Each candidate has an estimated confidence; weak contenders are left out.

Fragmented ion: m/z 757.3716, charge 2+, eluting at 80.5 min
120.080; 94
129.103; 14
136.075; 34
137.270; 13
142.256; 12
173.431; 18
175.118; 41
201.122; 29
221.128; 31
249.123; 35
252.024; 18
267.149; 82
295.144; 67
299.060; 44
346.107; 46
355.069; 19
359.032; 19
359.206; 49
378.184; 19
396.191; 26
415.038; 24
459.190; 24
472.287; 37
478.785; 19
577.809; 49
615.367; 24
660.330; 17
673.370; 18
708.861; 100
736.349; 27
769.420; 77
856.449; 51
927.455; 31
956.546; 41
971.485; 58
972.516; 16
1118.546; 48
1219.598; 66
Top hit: FFTFDSPAELPSR (0.99)
Modifications: none
Theoretical neutral mass: 1512.7249 Da
Precursor mass error: +2.5 ppm
Matched intensity: 54%
Stretches of unproven order: P7-E9, P11-S12
Peak labels:
- y1, 175.118
- y3, 359.206
- y4, 472.287
- y7, 769.420
- y8, 856.449
- y9, 971.485
- y10, 1118.546
- y11, 1219.598
- b2, 295.144
- b3, 396.191
- b3-18, 378.184
- a2, 267.149
- internal FT-28, 221.128
- internal FT, 249.123
- imm(F), 120.080

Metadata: This sample is of Homo sapiens origin. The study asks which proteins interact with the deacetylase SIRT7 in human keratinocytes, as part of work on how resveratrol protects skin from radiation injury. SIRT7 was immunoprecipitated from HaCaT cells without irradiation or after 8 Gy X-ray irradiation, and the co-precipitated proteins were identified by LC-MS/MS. Recorded for this sample: strain: HaCaT; material: keratinocyte cell lysate; medium: DMEM with 10% fetal bovine serum. Proteins were cut into peptides with trypsin. Fragmentation was carried out by HCD, with Orbitrap Fusion as the instrument.